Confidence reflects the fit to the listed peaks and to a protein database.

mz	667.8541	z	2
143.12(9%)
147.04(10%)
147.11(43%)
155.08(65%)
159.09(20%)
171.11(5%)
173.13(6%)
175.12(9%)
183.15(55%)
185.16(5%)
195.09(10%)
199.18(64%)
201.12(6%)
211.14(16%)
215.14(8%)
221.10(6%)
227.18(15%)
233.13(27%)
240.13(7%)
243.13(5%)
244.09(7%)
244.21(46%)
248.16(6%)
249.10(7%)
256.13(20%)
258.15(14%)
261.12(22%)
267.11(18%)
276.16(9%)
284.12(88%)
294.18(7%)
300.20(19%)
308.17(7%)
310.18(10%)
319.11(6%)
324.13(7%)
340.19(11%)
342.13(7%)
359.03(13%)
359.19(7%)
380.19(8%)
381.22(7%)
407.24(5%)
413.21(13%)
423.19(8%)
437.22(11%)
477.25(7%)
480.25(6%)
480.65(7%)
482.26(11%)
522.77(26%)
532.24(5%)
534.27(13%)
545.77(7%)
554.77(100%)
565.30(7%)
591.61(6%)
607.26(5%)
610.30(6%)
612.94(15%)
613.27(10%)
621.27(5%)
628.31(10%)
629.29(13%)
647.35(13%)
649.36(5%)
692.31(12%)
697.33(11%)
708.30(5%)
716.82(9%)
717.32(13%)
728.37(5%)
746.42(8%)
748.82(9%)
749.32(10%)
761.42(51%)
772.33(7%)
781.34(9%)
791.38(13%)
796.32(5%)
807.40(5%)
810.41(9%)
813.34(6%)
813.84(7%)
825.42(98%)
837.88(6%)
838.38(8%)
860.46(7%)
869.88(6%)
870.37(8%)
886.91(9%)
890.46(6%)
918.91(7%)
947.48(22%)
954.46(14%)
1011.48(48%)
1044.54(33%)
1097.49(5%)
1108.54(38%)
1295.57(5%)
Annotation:
554.77: y10^2
825.42: y7
284.12: internal PGE
199.18: a2
761.42: y7-CH4SO
1011.48: y9
147.11: y1
1108.54: y10
1044.54: y10-CH4SO
522.77: y10-CH4SO^2
947.48: y9-CH4SO
227.18: b2
954.46: y8
413.21: y7^2
629.29: y5
482.26: y4
294.18: y2
565.30: y5-CH4SO
381.22: y3
545.77: y10-H2O^2
890.46: y8-CH4SO
480.25: internal PGEPV
728.37: y6
532.24: internal PVM[Oxidation]TS
807.40: y7-H2O
Candidate: LIPGEPVM[Oxidation]TSFK (confidence 0.99)
Modifications: oxidation on M8
Chemical formula: C61H99N13O18S
Matched intensity: 47%
Bonds covered: 10 of 11
Precursor neutral mass: 1333.694 Da
Order not fixed by the main ion series: none

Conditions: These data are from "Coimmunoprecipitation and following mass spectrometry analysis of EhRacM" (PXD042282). The sample material stems from Entamoeba histolytica HM-1:IMSS. Sample details: strain: HM-1:IMSS; material: trophozoites; genotype: empty vector (pEhEx-HA mock); treatment: DSP crosslinking; medium: BIS medium; extract: anti-HA co-immunoprecipitation eluate. Digestion of the proteins employed trypsin. Instrument for these spectra: Orbitrap Fusion Lumos.